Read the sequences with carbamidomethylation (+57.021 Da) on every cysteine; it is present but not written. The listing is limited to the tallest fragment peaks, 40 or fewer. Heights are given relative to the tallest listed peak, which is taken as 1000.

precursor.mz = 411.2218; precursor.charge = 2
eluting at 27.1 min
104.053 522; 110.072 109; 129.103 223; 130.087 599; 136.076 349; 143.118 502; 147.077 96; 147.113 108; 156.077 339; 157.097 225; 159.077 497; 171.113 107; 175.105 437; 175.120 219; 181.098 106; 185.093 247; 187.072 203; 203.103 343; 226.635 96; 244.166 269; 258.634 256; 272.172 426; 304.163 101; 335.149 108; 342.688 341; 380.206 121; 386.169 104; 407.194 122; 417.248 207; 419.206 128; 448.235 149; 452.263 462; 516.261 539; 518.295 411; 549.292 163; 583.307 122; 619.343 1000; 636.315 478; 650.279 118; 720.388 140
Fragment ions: y1 +R (175.120), y2 +E (304.163), y3 +L (417.248), y4 +T (518.295), y5 +T (619.343), y6 +T (720.388), b2 +TT (203.103), b2-H2O (185.093)
Ranking:
1. TTTTLER (confidence 0.98)
Modifications: none
Chemical formula: C33H60N10O14
Error: +0.0 ppm
Intensity explained: 24%
Neutral mass: 820.429 Da
Termini: one end was not made by the enzyme

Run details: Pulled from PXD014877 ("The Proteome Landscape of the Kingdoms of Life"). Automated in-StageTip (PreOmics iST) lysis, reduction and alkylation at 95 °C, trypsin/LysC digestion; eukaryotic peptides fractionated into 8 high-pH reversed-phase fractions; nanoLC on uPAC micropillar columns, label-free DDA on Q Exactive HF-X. Sample details: organism: Gallus gallus; fraction: high-pH fraction 7. Cleavage enzyme: trypsin. Fragmentation technique: HCD.